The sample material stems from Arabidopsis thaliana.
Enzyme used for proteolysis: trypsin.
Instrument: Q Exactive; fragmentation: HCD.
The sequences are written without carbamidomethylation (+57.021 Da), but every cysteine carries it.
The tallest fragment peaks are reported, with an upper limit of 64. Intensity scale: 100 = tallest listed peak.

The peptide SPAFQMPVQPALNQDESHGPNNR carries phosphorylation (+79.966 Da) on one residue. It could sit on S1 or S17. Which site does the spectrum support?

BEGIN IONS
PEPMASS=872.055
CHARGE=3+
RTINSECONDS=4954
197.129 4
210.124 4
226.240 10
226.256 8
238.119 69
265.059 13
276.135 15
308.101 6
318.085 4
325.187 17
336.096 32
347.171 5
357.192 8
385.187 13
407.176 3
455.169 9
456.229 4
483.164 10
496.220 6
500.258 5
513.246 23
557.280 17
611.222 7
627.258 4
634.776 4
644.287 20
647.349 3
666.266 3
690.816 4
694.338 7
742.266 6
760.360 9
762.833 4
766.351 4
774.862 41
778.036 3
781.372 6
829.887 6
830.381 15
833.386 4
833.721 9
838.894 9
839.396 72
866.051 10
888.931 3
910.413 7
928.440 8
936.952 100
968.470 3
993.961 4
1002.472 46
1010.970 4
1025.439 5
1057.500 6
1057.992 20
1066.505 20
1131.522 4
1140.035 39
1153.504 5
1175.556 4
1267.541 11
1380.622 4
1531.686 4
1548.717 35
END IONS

The modification resides on S1; written in full, S(+79.97)PAFQMPVQPALNQDESHGPNNR. The assignment to S1 agrees with y14^2 at 774.862, y17^2 at 936.952 and y18^2 at 1002.472, while the assignment to S17 does not.

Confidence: high
Annotation:
- internal PV, 197.129
- b3-H3PO4, 238.119
- b2, 265.059
- internal FQ, 276.135
- a3, 308.101
- b3-H2O, 318.085
- internal PVQ, 325.187
- b3, 336.096
- internal AFQ, 347.171
- b4-H3PO4, 385.187
- internal FQM, 407.176
- a4, 455.169
- internal QMPV, 456.229
- b4, 483.164
- y4, 500.258
- b5-H3PO4, 513.246
- y5, 557.280
- b5, 611.222
- b6-H3PO4, 644.287
- y12^2, 690.816
- y6, 694.338
- b6, 742.266
- y20^3, 760.360
- y14-NH3^2, 766.351
- y14^2, 774.862
- y7, 781.372
- y15-H2O^2, 829.887
- y15-NH3^2, 830.381
- y15^2, 838.894
- precursor-H3PO4^3, 839.396
- precursor-H2O^3, 866.051
- y8, 910.413
- y17-NH3^2, 928.440
- y17^2, 936.952
- b9-H3PO4, 968.470
- y18-NH3^2, 993.961
- y18^2, 1002.472
- y9, 1025.439
- b20-H3PO4^2, 1057.500
- y19-NH3^2, 1057.992
- y19^2, 1066.505
- y20-NH3^2, 1131.522
- y20^2, 1140.035
- y10, 1153.504
- y21^2, 1175.556
- y11, 1267.541
- y12, 1380.622
- y14-NH3, 1531.686
- y14, 1548.717